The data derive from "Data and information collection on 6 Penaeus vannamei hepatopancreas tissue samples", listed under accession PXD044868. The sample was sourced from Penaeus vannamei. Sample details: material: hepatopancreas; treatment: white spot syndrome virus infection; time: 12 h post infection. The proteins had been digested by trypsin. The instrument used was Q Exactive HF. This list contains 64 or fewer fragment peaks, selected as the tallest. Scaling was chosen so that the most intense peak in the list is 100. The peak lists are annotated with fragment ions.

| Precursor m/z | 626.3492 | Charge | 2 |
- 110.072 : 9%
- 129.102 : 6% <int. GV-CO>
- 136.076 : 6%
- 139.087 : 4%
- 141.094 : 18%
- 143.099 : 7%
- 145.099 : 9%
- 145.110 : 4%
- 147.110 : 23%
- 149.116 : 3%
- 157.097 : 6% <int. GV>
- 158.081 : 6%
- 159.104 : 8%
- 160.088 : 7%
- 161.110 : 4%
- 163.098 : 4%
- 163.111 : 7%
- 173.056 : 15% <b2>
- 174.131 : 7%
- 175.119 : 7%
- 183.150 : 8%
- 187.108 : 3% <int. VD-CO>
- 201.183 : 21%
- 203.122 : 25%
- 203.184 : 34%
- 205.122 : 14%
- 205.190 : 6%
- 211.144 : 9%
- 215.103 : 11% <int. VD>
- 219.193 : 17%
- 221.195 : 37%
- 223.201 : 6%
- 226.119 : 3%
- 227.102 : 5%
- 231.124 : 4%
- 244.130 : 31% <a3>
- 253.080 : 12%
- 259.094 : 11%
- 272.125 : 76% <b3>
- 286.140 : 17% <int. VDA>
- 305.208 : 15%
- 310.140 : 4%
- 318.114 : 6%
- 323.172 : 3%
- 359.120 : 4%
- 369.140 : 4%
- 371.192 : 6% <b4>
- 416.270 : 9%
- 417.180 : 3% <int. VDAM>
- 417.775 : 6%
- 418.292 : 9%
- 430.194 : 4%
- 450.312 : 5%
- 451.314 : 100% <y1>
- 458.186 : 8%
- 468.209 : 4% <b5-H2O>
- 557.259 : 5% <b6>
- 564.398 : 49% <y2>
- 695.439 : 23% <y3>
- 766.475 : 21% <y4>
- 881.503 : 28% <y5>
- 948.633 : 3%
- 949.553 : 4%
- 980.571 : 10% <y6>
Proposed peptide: DGVVDAMIK(itraq8) 0.99
Modified residues: an iTRAQ 8-plex tag on K9; Elemental formula: C47[13C]7H94N13[15N]O17S; Precursor mass error: -0.7 ppm; Bonds covered: 7 of 8; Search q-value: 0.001; Measured neutral mass: 1250.684 Da